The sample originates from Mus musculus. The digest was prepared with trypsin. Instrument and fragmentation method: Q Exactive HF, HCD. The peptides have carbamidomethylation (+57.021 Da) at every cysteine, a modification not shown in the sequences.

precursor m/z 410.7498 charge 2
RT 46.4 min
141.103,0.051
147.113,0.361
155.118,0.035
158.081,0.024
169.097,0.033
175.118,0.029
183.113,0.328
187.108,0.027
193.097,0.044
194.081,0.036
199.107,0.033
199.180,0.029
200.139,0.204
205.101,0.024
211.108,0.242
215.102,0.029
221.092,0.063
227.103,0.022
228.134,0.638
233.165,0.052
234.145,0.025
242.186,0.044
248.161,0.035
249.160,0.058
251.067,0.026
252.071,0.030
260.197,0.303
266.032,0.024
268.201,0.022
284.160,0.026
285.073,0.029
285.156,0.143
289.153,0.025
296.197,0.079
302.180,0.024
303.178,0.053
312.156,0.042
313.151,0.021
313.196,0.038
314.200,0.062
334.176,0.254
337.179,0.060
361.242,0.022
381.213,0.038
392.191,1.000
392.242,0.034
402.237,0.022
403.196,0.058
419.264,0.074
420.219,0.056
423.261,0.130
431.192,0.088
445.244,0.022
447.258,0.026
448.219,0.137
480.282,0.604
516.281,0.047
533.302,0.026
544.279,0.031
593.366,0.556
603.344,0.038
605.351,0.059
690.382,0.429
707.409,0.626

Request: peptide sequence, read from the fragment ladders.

The precursor at m/z 410.7498 with charge 2+ has a neutral mass of 819.485 Da.

y ions: C-terminus first, starting mass water plus a proton (19.018):
y1 147.113: +128.095 = K
y2 260.197: +113.084 = L/I
y3 423.261: +163.064 = Y
y4 480.282: +57.021 = G
y5 593.366: +113.084 = L/I
y6 707.409: +114.043 = N
MH+ - last y ion: 113.08 = L/I

This spectrum was matched to LNIGYIK, which has a computed mass of 819.485 Da. The ladders do not distinguish L from I.

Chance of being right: 99%
Peaks accounted for:
* 147.113 = y1
* 193.097 = internal GY-CO
* 200.139 = a2
* 211.108 = b2-NH3
* 221.092 = internal GY
* 228.134 = b2
* 242.186 = y2-H2O
* 260.197 = y2
* 285.156 = internal NIG
* 334.176 = internal IGY
* 381.213 = b4-NH3
* 402.237 = p-NH3(2+)
* 423.261 = y3
* 447.258 = internal IGYI
* 448.219 = internal NIGY
* 480.282 = y4
* 544.279 = b5-NH3
* 593.366 = y5
* 690.382 = y6-NH3
* 707.409 = y6